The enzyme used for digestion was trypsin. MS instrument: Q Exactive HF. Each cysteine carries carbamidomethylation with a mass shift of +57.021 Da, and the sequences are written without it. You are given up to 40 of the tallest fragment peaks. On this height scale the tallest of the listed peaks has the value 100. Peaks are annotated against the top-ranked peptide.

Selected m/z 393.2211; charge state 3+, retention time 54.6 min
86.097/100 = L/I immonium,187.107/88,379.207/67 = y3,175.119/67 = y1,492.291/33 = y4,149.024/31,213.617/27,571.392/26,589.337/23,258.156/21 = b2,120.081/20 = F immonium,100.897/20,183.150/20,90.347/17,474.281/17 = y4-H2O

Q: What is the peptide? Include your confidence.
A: RTPFSPIGFR
How sure: very high, 99%

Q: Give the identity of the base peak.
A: m/z 86.097 corresponds to L/I immonium, i.e. the immonium ion of leucine or isoleucine.

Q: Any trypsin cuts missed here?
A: Missed cleavages: 1; C-terminal to R1.